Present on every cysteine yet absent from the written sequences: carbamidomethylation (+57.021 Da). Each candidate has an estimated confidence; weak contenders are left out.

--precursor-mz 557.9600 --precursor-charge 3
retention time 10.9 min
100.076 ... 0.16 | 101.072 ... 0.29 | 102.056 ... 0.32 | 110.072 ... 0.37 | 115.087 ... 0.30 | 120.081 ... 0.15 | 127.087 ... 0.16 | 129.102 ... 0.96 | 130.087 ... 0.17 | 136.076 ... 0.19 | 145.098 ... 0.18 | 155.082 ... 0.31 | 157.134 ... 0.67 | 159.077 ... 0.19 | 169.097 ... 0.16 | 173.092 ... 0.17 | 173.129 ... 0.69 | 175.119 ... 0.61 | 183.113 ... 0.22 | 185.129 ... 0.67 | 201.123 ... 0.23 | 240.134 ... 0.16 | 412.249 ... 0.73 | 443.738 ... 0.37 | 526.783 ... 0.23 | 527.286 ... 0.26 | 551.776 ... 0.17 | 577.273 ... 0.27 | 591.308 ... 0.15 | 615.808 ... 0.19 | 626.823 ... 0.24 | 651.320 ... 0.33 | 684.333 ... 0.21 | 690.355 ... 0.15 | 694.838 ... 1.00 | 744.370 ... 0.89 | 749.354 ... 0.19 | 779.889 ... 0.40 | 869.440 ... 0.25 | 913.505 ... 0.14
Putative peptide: LAVSAQSEPARVQCR (prob. 99%)
Mods: only the fixed ones
Elemental formula: C68H118N24O23S
Theoretical neutral mass: 1670.8522 Da
Matched intensity: 48%
Bonds covered: 8 of 14
Protein: Small subunit processome component 20 homolog (UTP20, O75691)
Neutral mass: 1670.858 Da
Residues whose order the peaks leave open: S7-E8, P9-C14
Peak identities: 101.07: Q immonium, 102.06: E immonium, 157.13: a2, 159.08: internal SA, 169.10: internal PA, 175.12: y1, 185.13: b2, 443.74: y7(2+), 551.78: y9(2+), 615.81: y10(2+), 651.32: y11(2+), 694.84: y12(2+), 744.37: y13(2+), 779.89: y14(2+), 869.44: y7-NH3

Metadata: Taxonomy: Homo sapiens. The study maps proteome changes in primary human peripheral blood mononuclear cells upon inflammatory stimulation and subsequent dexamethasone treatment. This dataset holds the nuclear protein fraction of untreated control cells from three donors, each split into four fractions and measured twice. Sample details: material: peripheral blood mononuclear cells; treatment: untreated control; extract: nuclear proteins; method: Q Exactive LC-MS/MS. Proteins were proteolysed with trypsin. Fragmentation mode: HCD.